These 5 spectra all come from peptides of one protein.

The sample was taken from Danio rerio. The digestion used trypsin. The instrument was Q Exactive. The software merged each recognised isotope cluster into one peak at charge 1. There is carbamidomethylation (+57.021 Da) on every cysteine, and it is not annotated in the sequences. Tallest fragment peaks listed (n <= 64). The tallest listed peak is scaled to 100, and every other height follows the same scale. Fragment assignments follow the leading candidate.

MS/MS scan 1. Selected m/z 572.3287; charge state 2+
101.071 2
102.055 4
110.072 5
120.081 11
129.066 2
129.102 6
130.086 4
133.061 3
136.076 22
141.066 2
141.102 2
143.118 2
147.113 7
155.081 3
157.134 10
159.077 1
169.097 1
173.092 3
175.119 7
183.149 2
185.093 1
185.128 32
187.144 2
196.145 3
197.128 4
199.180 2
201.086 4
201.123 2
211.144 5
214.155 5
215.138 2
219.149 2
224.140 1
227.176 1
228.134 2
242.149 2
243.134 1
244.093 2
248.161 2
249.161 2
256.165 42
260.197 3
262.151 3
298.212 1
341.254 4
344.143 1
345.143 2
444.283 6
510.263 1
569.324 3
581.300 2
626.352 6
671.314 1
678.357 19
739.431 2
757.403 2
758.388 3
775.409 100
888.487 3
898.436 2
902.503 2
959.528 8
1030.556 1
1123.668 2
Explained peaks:
| m/z | ion |
|---|---|
| 120.08 | F immonium |
| 141.10 | int PA-CO |
| 157.13 | a2 |
| 169.10 | int PA |
| 175.12 | y1 |
| 183.15 | int LP-CO |
| 185.13 | b2 |
| 211.14 | int LP |
| 256.17 | b3 |
| 510.26 | y4 |
| 581.30 | y5 |
| 678.36 | y6 |
| 757.40 | y7-H2O |
| 758.39 | y7-NH3 |
| 775.41 | y7 |
| 888.49 | y8 |
| 959.53 | y9 |
| 1030.56 | y10 |
Proposed peptide: LAALPPAFSTR
Reliability: 99%

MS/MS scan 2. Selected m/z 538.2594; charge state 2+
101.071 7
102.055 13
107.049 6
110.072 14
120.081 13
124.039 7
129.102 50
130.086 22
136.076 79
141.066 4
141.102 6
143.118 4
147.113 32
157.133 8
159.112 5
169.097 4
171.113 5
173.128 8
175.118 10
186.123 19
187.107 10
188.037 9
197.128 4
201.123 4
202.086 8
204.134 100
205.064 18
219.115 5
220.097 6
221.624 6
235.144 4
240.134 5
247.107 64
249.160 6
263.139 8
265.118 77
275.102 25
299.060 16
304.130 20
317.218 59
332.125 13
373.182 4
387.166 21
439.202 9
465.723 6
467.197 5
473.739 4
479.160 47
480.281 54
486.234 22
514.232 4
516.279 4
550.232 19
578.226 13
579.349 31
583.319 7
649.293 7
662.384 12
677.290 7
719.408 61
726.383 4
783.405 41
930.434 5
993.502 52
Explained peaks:
| m/z | ion |
|---|---|
| 102.06 | a1 |
| 129.10 | y1-H2O |
| 130.09 | y1-NH3 |
| 136.08 | Y immonium |
| 143.12 | int LG-CO |
| 147.11 | y1 |
| 171.11 | int LG |
| 186.12 | y2-H2O |
| 187.11 | y2-NH3 |
| 204.13 | y2 |
| 205.06 | int GM(ox) |
| 235.14 | int VY-CO |
| 263.14 | int VY |
| 265.12 | a2 |
| 275.10 | b2-H2O |
| 304.13 | int GM(ox)V |
| 317.22 | y3 |
| 332.13 | b3-H2O |
| 467.20 | int YGM(ox)V |
| 473.74 | y8^2+ |
| 479.16 | b4-H2O |
| 480.28 | y4 |
| 578.23 | b5-H2O |
| 579.35 | y5 |
| 662.38 | y6-CH4SO |
| 719.41 | y7-CH4SO |
| 726.38 | y6 |
| 783.41 | y7 |
Proposed peptide: EYGM(ox)VYLGK
Reliability: 99%

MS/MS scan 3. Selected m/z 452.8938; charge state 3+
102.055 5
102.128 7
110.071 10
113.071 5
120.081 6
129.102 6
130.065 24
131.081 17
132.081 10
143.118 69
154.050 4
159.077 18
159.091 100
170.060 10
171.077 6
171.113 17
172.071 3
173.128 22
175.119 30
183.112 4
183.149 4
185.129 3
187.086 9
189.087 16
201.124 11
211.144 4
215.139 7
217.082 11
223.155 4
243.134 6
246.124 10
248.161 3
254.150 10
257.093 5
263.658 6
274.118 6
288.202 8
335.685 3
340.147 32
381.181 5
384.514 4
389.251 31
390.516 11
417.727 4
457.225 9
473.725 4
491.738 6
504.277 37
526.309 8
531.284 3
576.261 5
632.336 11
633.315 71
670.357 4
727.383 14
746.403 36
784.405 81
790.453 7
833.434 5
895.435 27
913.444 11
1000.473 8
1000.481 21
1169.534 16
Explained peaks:
| m/z | ion |
|---|---|
| 102.06 | E immonium |
| 110.07 | H immonium |
| 143.12 | a2 |
| 159.09 | W immonium |
| 171.11 | b2 |
| 172.07 | int GGG |
| 175.12 | y1 |
| 189.09 | int SE-CO |
| 215.14 | int TI |
| 217.08 | int SE |
| 246.12 | int WS-CO |
| 263.66 | y4^2+ |
| 274.12 | int WS |
| 288.20 | y2 |
| 335.69 | y6^2+ |
| 389.25 | y3 |
| 457.23 | y9^2+ |
| 491.74 | y10-H2O^2+ |
| 526.31 | y4 |
| 670.36 | y6 |
| 727.38 | y7 |
| 784.41 | y8 |
| 895.44 | y9-H2O |
| 913.44 | y9 |
| 1000.48 | y10 |
| 1169.53 | y11-NH3 |
Proposed peptide: GLWSEGGGSHTIR
Reliability: 99%

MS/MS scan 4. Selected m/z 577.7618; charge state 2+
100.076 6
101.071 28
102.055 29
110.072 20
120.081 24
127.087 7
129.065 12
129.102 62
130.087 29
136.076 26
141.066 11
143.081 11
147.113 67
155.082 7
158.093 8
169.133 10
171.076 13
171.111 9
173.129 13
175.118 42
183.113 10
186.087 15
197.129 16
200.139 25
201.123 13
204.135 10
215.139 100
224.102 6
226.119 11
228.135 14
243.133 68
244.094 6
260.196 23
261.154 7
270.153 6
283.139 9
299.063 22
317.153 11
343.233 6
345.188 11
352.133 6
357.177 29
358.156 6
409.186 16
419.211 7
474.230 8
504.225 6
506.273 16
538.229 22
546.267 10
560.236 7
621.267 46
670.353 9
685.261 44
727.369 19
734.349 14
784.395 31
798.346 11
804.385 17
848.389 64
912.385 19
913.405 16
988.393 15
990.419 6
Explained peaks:
| m/z | ion |
|---|---|
| 102.06 | E immonium |
| 158.09 | y1-NH3 |
| 175.12 | y1 |
| 215.14 | a2 |
| 243.13 | b2 |
| 345.19 | y3-CH4SO |
| 357.18 | b3 |
| 409.19 | y3 |
| 474.23 | y4-CH4SO |
| 538.23 | y4 |
| 621.27 | y5-CH4SO |
| 685.26 | y5 |
| 734.35 | y6-CH4SO |
| 798.35 | y6 |
| 848.39 | y7-CH4SO |
| 912.39 | y7 |
Proposed peptide: LENLM(ox)ESM(ox)R
Reliability: 99%

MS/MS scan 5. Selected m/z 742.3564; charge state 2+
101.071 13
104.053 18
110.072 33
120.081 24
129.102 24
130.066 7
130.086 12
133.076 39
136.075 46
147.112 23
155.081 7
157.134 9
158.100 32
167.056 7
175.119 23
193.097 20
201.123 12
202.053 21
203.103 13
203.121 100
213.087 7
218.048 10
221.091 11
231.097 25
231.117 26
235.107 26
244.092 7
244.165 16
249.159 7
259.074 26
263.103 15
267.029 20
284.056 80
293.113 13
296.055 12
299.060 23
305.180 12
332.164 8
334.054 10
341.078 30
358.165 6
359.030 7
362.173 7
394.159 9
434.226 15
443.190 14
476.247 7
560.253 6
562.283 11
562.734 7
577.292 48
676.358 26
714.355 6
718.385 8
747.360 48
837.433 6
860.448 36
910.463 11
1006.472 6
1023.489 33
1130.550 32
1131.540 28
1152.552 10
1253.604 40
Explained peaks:
| m/z | ion |
|---|---|
| 101.07 | Q immonium |
| 104.05 | M immonium |
| 129.10 | y1-H2O |
| 130.09 | y1-NH3 |
| 136.08 | Y immonium |
| 147.11 | y1 |
| 201.12 | y2-NH3 |
| 203.12 | a2 |
| 231.12 | b2 |
| 305.18 | y3 |
| 332.16 | b3 |
| 394.16 | int TEY |
| 434.23 | y4 |
| 443.19 | b4-H2O |
| 562.28 | y5 |
| 747.36 | y7 |
| 860.45 | y8 |
| 1006.47 | y9-NH3 |
| 1152.55 | y10 |
| 1253.60 | y11 |
Proposed peptide: MVTEYLNAQESAK
Reliability: 99%

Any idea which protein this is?
Staphylococcal nuclease domain-containing protein 1 (snd1, Q7ZT42).

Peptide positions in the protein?
EYGMVYLGK (108-116), GLWSEGGGSHTIR (163-175), LENLMESMR (710-718), LAALPPAFSTR (780-790), MVTEYLNAQESAK (877-889).

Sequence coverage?
55 of 897 amino acid residues (6%).